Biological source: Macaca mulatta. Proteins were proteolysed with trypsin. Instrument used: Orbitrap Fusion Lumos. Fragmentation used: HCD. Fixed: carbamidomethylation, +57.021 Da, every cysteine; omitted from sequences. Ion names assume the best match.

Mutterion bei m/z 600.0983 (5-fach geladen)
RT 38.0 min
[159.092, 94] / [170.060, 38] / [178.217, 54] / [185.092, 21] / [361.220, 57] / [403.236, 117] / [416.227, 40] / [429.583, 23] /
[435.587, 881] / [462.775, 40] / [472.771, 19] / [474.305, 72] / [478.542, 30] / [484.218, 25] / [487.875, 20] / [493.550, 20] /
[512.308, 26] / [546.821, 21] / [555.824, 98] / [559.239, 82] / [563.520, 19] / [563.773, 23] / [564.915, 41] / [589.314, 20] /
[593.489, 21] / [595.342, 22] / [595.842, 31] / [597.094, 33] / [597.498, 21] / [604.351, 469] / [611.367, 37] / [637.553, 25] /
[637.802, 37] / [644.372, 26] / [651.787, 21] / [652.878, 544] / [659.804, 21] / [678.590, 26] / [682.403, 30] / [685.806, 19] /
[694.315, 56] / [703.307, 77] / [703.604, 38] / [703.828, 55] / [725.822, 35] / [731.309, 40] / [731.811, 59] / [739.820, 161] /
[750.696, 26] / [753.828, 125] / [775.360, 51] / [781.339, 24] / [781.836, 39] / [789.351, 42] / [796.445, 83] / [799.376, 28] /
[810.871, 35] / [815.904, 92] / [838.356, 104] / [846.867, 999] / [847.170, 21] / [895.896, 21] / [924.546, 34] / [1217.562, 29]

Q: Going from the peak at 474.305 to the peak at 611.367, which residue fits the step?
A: Observed difference: 137.062. Matching residue: histidine (H). Residue mass: 137.059.

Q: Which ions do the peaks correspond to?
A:
ion	m/z
y3	361.22
y4	474.31
y5	611.37
y6	682.40
y7	796.45
y8	924.55
y8(2+)	462.78
y9(2+)	512.31
y10(2+)	555.82
y11(2+)	604.35
y11(3+)	403.24
y12(2+)	652.88
y12(3+)	435.59
b11(2+)	659.80
b12(2+)	739.82
b12(3+)	493.55
b13(2+)	789.35
b14(2+)	846.87
b14(3+)	564.92
y10-H2O(2+)	546.82
y11-H2O(2+)	595.34
y11-NH3(2+)	595.84
b12-NH3(2+)	731.31
b14-NH3(2+)	838.36
int PS	185.09
imm. W	159.09
b12-NH3(2+) M+1	731.81

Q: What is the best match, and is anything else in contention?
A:
1) WTGRPTCRDTSCVDPPSVKNAHIVSR, 0.99

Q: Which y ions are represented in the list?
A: y3, y4, y5, y6, y7, y8, y9, y10, y11 and y12.

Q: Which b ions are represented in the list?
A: b11, b12, b13 and b14.